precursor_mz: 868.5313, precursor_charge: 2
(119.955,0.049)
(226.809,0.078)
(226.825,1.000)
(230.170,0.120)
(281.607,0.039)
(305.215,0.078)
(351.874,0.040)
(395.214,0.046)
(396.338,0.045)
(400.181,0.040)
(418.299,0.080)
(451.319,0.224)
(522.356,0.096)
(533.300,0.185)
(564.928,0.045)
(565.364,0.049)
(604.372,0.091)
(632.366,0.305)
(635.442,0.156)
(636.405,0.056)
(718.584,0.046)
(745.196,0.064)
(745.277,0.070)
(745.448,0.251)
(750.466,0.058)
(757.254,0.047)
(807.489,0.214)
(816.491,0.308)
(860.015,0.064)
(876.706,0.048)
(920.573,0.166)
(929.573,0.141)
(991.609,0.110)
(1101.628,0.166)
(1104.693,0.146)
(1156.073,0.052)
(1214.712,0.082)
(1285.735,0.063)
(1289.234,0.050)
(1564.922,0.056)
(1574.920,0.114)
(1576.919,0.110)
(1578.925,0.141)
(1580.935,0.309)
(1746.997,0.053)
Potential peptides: {"(+304.21)-NNVLALGDLAK(+304.21)": 0.99}
Mods: a TMTpro tag on the N-terminus and a TMTpro tag on K11
Chemical formula: C65[13C]14H136N16[15N]4O22
Theoretical neutral mass: 1735.0489 Da
Share of listed intensity explained: 51%
Backbone bonds with an ion: 9 of 10
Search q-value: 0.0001
Residues the ladder does not order: N1-N2
Peak identities:
(119.955,0.049) [unassigned]
(226.809,0.078) [unassigned]
(226.825,1.000) [unassigned]
(230.170,0.120) [unassigned]
(281.607,0.039) [unassigned]
(305.215,0.078) [cleaved tag]
(351.874,0.040) [unassigned]
(395.214,0.046) [unassigned]
(396.338,0.045) [unassigned]
(400.181,0.040) [unassigned]
(418.299,0.080) [unassigned]
(451.319,0.224) [y1]
(522.356,0.096) [y2]
(533.300,0.185) [b2]
(564.928,0.045) [unassigned]
(565.364,0.049) [unassigned]
(604.372,0.091) [a3]
(632.366,0.305) [b3]
(635.442,0.156) [y3]
(636.405,0.056) [unassigned]
(718.584,0.046) [unassigned]
(745.196,0.064) [unassigned]
(745.277,0.070) [unassigned]
(745.448,0.251) [b4]
(750.466,0.058) [y4]
(757.254,0.047) [unassigned]
(807.489,0.214) [y5]
(816.491,0.308) [b5]
(860.015,0.064) [precursor-NH3^2]
(876.706,0.048) [unassigned]
(920.573,0.166) [y6]
(929.573,0.141) [b6]
(991.609,0.110) [y7]
(1101.628,0.166) [b8]
(1104.693,0.146) [y8]
(1156.073,0.052) [unassigned]
(1214.712,0.082) [b9]
(1285.735,0.063) [b10]
(1289.234,0.050) [unassigned]
(1564.922,0.056) [unassigned]
(1574.920,0.114) [unassigned]
(1576.919,0.110) [unassigned]
(1578.925,0.141) [unassigned]
(1580.935,0.309) [unassigned]
(1746.997,0.053) [unassigned]

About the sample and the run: Digestion protease: trypsin. Measurements were performed with Orbitrap Fusion Lumos as the instrument.